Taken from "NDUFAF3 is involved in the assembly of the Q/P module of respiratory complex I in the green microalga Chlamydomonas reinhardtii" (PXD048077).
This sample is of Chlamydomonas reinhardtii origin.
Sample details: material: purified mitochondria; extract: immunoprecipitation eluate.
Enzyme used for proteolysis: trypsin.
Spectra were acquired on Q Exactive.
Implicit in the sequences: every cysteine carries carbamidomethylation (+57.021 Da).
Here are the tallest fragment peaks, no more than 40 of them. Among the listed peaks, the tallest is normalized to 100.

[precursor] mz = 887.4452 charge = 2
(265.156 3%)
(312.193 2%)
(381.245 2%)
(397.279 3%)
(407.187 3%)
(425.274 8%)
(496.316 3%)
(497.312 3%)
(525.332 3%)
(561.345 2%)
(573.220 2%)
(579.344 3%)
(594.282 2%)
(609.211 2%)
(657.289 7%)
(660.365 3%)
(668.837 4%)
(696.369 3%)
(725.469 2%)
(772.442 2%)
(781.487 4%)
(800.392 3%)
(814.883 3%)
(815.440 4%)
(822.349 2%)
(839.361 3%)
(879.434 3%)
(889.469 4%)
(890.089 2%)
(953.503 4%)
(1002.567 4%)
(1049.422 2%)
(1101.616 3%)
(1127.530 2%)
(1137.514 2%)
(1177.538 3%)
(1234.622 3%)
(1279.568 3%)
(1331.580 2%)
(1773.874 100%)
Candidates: {"TPLLATKNDYDTMYK": "90%"}
Modified residues: none
Theoretical neutral mass: 1772.8655 Da
Share of listed intensity explained: 61%
Bond coverage: 6 of 14
From protein: Acetyl-coenzyme A synthetase (CHLRE_07g353450v5, A8JFR9)
Residues: 21-35
Measured neutral mass: 1772.876 Da
Ion assignments: [(657.289, "y5"), (1049.422, "y8"), (1177.538, "y9"), (312.193, "b3"), (425.274, "b4"), (496.316, "b5"), (725.469, "b7"), (1331.580, "y11-H2O"), (579.344, "b6-H2O"), (1773.874, "parent")]